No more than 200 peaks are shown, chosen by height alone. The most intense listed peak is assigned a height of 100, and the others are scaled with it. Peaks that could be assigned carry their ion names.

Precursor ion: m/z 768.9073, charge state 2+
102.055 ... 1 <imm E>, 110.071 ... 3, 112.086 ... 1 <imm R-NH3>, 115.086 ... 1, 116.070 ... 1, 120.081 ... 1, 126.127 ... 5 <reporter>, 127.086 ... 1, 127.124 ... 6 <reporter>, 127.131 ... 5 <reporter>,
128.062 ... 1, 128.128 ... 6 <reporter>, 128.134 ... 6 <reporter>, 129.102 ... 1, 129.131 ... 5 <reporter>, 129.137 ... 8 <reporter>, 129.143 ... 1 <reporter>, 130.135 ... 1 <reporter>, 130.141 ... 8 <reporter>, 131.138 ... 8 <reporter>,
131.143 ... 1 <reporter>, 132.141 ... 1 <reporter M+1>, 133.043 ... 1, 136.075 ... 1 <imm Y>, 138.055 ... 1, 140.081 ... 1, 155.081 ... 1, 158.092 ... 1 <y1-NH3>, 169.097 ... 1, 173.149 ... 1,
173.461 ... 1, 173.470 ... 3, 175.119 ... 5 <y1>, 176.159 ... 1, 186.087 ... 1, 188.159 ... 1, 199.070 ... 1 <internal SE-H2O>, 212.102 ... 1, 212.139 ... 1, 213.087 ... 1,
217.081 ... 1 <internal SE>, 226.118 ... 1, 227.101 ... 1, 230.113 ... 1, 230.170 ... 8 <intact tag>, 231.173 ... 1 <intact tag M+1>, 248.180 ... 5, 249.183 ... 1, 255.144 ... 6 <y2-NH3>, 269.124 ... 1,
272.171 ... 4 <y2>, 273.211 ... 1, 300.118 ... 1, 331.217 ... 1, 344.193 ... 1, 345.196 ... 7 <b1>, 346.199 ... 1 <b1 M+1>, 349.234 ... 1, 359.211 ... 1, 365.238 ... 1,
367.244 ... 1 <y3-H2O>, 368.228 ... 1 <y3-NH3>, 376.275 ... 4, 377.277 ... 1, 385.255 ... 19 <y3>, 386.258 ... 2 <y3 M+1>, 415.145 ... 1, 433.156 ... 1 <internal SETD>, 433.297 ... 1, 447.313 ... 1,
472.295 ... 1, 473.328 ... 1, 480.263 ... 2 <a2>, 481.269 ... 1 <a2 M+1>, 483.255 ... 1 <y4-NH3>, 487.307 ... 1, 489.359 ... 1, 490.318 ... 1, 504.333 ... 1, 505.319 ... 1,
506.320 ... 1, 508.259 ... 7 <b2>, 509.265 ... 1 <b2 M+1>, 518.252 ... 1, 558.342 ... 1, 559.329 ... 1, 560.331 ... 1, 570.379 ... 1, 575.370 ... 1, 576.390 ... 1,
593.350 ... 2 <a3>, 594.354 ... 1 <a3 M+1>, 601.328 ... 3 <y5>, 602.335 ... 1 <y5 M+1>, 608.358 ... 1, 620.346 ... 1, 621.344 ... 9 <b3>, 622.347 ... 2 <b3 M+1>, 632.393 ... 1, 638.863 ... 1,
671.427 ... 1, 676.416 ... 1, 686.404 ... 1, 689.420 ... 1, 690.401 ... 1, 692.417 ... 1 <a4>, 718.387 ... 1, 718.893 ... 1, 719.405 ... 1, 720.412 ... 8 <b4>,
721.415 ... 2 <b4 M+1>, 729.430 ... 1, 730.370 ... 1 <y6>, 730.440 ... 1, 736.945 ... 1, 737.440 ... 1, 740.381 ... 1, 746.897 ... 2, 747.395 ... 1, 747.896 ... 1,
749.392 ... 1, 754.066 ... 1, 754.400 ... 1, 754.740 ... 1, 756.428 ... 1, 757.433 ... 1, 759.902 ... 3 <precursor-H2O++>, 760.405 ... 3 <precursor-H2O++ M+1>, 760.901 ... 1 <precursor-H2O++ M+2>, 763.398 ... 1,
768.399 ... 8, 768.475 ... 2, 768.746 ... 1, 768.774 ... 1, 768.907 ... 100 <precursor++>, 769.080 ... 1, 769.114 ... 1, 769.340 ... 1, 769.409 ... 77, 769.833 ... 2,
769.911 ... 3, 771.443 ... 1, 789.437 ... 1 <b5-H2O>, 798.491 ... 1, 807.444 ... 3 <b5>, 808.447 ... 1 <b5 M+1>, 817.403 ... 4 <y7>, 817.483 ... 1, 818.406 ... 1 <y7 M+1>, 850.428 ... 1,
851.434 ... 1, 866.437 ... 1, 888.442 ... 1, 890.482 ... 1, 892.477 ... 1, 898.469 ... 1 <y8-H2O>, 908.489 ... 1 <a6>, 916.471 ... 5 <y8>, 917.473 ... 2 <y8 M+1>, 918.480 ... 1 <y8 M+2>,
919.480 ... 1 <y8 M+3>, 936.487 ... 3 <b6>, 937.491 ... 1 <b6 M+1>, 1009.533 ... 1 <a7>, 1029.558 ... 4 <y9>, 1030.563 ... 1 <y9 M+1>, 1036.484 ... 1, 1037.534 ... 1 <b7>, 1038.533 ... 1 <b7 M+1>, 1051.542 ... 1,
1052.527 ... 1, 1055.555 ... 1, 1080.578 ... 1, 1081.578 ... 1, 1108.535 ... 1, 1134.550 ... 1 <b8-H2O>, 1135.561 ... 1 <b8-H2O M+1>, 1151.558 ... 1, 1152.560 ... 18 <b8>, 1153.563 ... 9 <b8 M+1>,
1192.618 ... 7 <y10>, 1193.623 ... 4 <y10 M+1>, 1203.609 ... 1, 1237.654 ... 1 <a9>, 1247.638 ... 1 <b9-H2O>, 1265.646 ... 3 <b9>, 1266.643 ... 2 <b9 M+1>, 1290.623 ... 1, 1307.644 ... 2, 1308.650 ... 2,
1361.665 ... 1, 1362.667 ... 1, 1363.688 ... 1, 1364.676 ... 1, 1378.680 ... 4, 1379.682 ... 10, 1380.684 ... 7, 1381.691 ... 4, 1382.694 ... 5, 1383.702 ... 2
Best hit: [TMT6plex]-DYIVSETDLPR
Certainty: 99%
Modifications: a TMT 6/10/11-plex tag on the N-terminus | Formula: C65[13C]4H110N15[15N]O23 | Calculated mass: 1535.8034 Da | Precursor error: -2.2 ppm | Matched intensity: 63% | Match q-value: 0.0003 | From protein: Ubiquitin-like domain-containing protein (CTHT_0006060, G0RYB1) | Position in protein: 110-120 | Measured neutral mass: 1535.800 Da | Residues the ladder does not order: none

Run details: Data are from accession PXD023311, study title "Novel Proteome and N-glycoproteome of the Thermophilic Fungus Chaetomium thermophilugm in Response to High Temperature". Origin (species): Thermochaetoides thermophila. The sample: strain: CGMCC 3.17990; material: mycelium; medium: CCM medium; time: 3 days growth; temperature: 30, 50 and 55 °C mixed in one TMT set; fraction: 6. Proteins were subjected to digestion with trypsin. Mass spectrometer Q Exactive Plus, fragmentation HCD.